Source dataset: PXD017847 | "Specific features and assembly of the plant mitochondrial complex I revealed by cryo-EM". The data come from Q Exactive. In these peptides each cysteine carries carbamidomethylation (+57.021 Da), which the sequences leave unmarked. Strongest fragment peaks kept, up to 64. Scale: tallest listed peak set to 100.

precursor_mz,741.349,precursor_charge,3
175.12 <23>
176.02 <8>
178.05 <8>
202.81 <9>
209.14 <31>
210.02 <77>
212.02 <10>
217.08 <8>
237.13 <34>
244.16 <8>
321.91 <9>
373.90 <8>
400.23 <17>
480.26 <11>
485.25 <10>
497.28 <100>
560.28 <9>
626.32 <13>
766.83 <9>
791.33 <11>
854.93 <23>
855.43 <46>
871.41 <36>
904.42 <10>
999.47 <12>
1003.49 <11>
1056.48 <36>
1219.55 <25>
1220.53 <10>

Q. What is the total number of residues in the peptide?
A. Residue count: 20.

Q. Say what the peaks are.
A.
  175.12 y1
  217.08 int(SE)
  400.23 y4
  480.26 y5-NH3
  497.28 y5
  626.32 y6
  791.33 b7
  871.41 y8
  904.42 b8
  999.47 y9
  1003.49 b9
  1056.48 y10
  1219.55 y11

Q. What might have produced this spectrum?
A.
* QSESKCALVYGQMNEPPGAR | 0.99

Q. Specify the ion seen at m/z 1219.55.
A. The ion at m/z 1219.55 is y11, corresponding to the last 11 residues (YGQMNEPPGAR), charge 1+.

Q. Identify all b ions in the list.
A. b7, b8 and b9.

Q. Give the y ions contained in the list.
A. y1, y4, y5, y6, y8, y9, y10 and y11.